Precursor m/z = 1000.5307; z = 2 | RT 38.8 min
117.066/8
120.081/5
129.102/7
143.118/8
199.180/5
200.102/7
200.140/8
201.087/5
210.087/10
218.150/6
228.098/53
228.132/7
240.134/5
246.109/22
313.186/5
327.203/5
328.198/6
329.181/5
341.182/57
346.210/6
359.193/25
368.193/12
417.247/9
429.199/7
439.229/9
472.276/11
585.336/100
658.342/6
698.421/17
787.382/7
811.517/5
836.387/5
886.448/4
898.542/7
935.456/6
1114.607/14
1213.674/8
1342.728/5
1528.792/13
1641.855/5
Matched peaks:
mz,ion
117.066,a1
129.102,y1-H2O
200.102,int. AQ
200.140,y2-H2O
218.150,y2
228.098,b2-H2O
240.134,int. PAA
246.109,b2
328.198,y3-H2O
329.181,y3-NH3
341.182,b3-H2O
346.210,y3
359.193,b3
368.193,int. PAAQ
417.247,y4
429.199,int. IGEE
439.229,int. PAAQA
472.276,b4
585.336,y6
658.342,b6
698.421,y7
787.382,b7
811.517,y8
886.448,b8
898.542,y9
1114.607,y11
1213.674,y12
1342.728,y13
1528.792,y15
1641.855,y16
Proposed sequence: [Carbamidomethyl]-STIIGEEVDTSLLPAAQAK (0.75)
Observed mass: 1999.047 Da

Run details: Derived from Methylomonas sp. Conditions of this sample: strain: DH-1; material: cells; medium: nitrate mineral salts medium with 20% methane. Cleaved with trypsin. Instrument: Q Exactive Plus; fragmentation: HCD.